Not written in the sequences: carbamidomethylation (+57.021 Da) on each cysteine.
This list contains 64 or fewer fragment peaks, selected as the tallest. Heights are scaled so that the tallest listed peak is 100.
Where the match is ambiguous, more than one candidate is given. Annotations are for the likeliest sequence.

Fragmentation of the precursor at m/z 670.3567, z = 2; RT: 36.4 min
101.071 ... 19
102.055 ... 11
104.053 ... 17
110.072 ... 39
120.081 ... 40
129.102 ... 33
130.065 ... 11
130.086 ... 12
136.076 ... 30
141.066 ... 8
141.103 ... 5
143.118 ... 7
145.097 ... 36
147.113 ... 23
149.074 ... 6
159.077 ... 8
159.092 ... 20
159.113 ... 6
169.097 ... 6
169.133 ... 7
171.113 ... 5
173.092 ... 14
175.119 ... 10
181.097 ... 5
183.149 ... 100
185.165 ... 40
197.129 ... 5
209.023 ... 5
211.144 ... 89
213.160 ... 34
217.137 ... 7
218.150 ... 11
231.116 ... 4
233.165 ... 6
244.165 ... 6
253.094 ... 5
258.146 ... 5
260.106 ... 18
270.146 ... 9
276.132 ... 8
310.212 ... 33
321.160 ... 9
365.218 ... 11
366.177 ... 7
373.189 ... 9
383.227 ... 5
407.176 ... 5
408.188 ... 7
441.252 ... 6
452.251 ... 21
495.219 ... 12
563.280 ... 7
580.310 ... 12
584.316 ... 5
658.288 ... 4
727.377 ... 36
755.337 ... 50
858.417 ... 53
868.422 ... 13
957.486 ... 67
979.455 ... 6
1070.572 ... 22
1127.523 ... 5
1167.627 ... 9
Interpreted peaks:
mz,ion
147.11,y1 +K
218.15,y2 +A
365.22,y3 +F
452.25,y4 +S
580.31,y5 +Q
727.38,y6 +F
858.42,y7 +M
957.49,y8 +V
1070.57,y9 +L
1167.63,y10 +P
584.32,y10^2
173.09,b2 +TA
270.15,b3 +P
383.23,b4 +L
129.10,y1-H2O
130.09,y1-NH3
563.28,y5-NH3
145.10,a2
310.21,int(PLV)
407.18,int(MFQ)
441.25,int(PLVM)
101.07,Q immonium
104.05,M immonium
120.08,F immonium
Leading candidate: TAPLVMFQSFAK, confident, 99%
Mods: none; Matched intensity: 44%; Backbone bonds with an ion: 10 of 11; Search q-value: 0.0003; Source protein: Mannose-6-phosphate isomerase (M513_07496, A0A085NE59); Protein positions: 401-412; Protein's organism: Trichuris suis; Neutral mass: 1338.699 Da

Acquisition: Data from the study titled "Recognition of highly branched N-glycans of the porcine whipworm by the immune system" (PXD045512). Source species: Trichuris suis. Digestion enzyme: trypsin. Instrument | Q Exactive.